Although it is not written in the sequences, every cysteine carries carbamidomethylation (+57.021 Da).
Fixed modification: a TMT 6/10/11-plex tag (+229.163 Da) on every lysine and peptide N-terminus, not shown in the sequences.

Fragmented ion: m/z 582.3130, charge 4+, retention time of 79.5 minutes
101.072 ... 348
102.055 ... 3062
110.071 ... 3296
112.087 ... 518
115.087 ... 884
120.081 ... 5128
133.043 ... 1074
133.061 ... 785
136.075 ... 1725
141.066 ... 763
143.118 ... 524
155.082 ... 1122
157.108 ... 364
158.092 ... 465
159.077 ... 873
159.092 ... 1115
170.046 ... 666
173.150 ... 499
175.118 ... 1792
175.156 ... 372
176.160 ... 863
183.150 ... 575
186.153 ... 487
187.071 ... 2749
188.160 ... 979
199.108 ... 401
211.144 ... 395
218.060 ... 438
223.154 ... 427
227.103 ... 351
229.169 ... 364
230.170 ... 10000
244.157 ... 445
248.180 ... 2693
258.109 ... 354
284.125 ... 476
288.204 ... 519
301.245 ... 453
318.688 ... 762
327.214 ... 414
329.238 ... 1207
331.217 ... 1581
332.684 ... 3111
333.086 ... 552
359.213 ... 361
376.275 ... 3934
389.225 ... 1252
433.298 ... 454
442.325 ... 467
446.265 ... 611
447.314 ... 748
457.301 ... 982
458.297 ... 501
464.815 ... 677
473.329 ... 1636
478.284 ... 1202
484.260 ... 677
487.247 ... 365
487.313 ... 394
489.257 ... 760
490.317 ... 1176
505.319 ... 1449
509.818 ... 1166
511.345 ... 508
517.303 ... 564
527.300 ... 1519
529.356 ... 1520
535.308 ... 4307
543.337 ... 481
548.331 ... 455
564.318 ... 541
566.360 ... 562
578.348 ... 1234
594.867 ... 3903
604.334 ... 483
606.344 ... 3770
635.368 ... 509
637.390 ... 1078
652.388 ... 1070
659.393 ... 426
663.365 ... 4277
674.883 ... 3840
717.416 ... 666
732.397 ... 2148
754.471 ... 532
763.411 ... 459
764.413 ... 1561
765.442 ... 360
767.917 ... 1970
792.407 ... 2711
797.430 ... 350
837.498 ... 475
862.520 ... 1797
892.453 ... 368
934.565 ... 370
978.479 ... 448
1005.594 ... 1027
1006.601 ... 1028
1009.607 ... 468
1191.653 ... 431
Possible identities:
1. TFGAGEADCGLRPLFEK: confident
Backbone bonds with an ion: 15 of 16; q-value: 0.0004; From protein: Prothrombin (F2, P00735); Residues: 331-347; Protein's organism: Bos taurus; Precursor neutral mass: 2325.223 Da; Residues the ladder does not order: P13-L14
Interpreted peaks: 102.055: immonium E | 112.087: immonium R-NH3 | 120.081: immonium F | 133.043: immonium C(cam) | 230.170: cleaved tag | 244.157: y2-H2O^2+ | 258.109: AGE internal | 327.214: GLR internal | 331.217: b1 | 333.086: DCG internal | 376.275: y1 | 478.284: b2 | 487.247: CGLR internal | 487.313: y2-H2O | 505.319: y2 | 509.818: y6^2+ | 517.303: b3-H2O | 535.308: b3 | 566.360: y7^2+ | 578.348: a4 | 594.867: y8^2+ | 606.344: b4 | 635.368: y3-NH3 | 652.388: y3 | 663.365: b5 | 674.883: y9^2+ | 732.397: y10^2+ | 764.413: a6 | 767.917: y11^2+ | 792.407: b6 | 862.520: y5 | 978.479: b8

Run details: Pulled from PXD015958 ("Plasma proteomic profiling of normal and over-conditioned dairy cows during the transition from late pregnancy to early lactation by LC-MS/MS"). The sample comes from Bos taurus. The sample: strain: Holstein; material: blood plasma. The protease used was trypsin. Instrument for these spectra: Q Exactive Plus.